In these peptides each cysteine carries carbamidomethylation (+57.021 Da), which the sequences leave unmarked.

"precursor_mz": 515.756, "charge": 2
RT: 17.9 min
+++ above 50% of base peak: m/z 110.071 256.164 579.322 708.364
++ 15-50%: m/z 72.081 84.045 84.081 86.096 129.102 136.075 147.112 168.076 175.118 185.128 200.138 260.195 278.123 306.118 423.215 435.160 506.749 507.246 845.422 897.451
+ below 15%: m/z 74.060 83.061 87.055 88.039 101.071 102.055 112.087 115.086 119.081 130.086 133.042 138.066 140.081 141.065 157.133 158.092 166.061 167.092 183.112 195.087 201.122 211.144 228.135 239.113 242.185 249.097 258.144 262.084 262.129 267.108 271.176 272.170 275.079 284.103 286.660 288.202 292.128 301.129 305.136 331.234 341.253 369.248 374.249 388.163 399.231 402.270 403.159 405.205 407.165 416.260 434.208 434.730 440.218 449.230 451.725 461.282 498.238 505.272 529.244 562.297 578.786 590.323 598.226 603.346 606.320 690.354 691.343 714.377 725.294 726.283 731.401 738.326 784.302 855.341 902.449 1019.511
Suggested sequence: QGHEYQIR (0.99)
Chemical formula: C44H67N15O14
Theoretical neutral mass: 1029.4992 Da
Matched intensity: 54%
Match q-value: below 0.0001
From protein: GPR158/179 extracellular domain-containing protein (MEDL_55765, A0A8S3UBG0)
Location: 784-791
Protein's organism: Mytilus edulis
Measured neutral mass: 1029.497 Da
Order not fixed by the main ion series: none
Peak labels: {"84.045": "Imm-E-H2O", "86.096": "Imm-L/I", "101.071": "a1", "102.055": "Imm-E", "110.071": "Imm-H", "112.087": "Imm-R-NH3", "136.075": "Imm-Y", "158.092": "a2", "167.092": "int GH-CO", "168.076": "b2-H2O", "175.118": "y1", "195.087": "int GH", "239.113": "int HE-CO", "249.097": "int HE-H2O", "267.108": "int HE", "271.176": "y2-NH3", "288.202": "y2", "292.128": "int YQ", "305.136": "b3-H2O", "306.118": "b3-NH3", "399.231": "y3-NH3", "416.260": "y3", "423.215": "y6 2+", "435.160": "b4-NH3", "451.725": "y7 2+", "506.749": "p-H2O 2+", "507.246": "p-NH3 2+", "562.297": "y4-NH3", "579.322": "y4", "598.226": "b5-NH3", "690.354": "y5-H2O", "691.343": "y5-NH3", "708.364": "y5", "725.294": "b6-H2O", "726.283": "b6-NH3", "845.422": "y6", "902.449": "y7"}

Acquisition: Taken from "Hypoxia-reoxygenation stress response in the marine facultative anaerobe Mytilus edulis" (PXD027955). The biological material was derived from Mytilus edulis. Conditions of this sample: material: digestive gland mitochondria; extract: phosphoprotein enrichment; treatment: hypoxia-reoxygenation (10 min anoxia, 15 min reoxygenation). The digestion used trypsin. The peptides were measured on Q Exactive.